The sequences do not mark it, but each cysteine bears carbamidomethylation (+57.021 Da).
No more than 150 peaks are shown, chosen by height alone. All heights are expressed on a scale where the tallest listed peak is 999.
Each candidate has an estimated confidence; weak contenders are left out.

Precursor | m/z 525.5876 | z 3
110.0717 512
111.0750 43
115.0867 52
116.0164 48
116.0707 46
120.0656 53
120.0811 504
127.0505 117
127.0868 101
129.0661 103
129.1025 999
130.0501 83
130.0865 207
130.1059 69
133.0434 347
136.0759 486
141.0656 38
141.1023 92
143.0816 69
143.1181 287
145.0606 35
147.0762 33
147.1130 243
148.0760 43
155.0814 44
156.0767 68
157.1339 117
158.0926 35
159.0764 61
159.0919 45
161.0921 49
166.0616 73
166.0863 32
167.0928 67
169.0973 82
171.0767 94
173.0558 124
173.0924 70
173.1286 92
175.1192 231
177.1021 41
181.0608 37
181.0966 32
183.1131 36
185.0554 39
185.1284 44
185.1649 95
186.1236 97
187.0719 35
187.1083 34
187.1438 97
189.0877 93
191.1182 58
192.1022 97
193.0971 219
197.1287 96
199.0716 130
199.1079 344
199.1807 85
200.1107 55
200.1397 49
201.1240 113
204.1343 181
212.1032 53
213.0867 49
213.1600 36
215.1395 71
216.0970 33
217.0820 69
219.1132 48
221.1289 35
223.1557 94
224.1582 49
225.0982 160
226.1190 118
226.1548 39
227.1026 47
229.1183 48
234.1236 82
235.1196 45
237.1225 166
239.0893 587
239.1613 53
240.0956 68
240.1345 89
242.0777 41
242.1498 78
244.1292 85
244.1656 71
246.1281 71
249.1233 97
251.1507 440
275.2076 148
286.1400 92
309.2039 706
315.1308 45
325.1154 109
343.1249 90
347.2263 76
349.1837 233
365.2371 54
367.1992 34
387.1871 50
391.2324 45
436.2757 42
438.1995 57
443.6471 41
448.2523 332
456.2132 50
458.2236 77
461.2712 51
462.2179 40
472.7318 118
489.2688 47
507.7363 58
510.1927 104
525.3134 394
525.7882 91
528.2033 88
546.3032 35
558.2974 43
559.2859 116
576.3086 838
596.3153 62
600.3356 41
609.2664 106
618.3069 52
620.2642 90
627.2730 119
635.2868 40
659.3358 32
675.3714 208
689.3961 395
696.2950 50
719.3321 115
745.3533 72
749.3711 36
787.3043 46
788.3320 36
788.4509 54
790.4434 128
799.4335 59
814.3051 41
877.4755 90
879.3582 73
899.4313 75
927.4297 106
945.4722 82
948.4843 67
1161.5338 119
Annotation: 110.0717 imm H, 111.0750 imm H 13C, 129.1025 y(1)-H2O, 130.0865 y(1)-NH3, 130.1059 y(1)-H2O 13C, 133.0434 imm C(cam), 147.1130 y(1), 187.1083 y(3)-NH3²⁺, 225.0982 b(2), 275.2076 y(2), 461.2712 y(4), 510.1927 b(5)-H2O, 528.2033 b(5), 609.2664 b(6)-H2O, 627.2730 b(6), 675.3714 y(6), 787.3043 b(7), 788.4509 y(7), 948.4843 y(8)
Candidate sequences:
1. SHDSTVCLVDADKK, 99%
Explained intensity: 20%; Bonds covered: 8 of 13; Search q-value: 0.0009; Measured neutral mass: 1573.741 Da; Peptide ends: one end was not made by the enzyme

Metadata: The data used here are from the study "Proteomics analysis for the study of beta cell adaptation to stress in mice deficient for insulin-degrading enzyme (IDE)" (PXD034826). This sample is of Mus musculus origin. Proteins were digested with trypsin. Instrument: timsTOF. Peaks come from MaxQuant's processed lists, in which most multiply charged fragments are given as 1+.